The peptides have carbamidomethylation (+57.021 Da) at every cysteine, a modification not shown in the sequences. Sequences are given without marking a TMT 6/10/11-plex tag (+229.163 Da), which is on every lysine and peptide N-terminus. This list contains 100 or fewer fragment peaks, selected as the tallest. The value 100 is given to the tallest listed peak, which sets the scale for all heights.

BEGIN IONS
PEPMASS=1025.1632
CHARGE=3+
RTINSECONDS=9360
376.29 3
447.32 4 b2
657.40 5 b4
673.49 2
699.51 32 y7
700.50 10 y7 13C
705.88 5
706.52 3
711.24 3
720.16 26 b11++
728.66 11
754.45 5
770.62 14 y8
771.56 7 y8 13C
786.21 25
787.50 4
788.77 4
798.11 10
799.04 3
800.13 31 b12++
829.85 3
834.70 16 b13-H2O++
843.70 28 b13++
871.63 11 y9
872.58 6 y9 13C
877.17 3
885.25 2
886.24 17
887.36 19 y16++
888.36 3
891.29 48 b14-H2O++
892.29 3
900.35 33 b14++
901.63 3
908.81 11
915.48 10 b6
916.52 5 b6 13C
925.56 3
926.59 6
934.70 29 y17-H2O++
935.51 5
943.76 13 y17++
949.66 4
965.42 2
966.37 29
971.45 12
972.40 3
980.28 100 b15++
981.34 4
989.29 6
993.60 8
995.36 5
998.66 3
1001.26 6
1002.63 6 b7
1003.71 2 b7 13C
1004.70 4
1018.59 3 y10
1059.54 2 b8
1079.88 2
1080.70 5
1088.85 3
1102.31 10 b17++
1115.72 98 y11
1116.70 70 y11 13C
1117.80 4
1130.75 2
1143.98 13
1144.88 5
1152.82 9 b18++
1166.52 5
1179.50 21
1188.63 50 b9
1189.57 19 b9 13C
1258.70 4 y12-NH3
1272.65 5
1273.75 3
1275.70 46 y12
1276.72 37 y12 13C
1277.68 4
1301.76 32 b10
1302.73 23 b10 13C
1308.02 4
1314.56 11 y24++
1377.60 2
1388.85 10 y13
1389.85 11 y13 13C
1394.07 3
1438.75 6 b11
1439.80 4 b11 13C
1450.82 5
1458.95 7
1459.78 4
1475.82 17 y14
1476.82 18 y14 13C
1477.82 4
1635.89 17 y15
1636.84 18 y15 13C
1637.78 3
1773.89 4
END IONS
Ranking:
#1 GCPLEESGELHCSLCPFTAPAATALR: almost certain
Calculated mass: 3072.4670 Da
Error: +0.2 ppm
Share of listed intensity explained: 74%
Species: Homo sapiens
Observed mass: 3072.468 Da
Residues the ladder does not order: G1-C2, P3-L4, P20-R26

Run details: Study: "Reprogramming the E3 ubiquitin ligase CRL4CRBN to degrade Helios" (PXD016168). The sample originates from Homo sapiens. Sample details: run type: fraction series; strain: Jurkat; material: cells; health: T-cell acute lymphoblastic leukemia cell line; time: 4 hours; tmt channels: vehicle (DMSO) x3, ALV1 1 µM, ALV2 1 µM; fraction: 20. Protease used: trypsin. Tandem mass spectra were obtained on Orbitrap Fusion Lumos by means of CID fragmentation. Expect fragment mass errors of up to 0.5 m/z.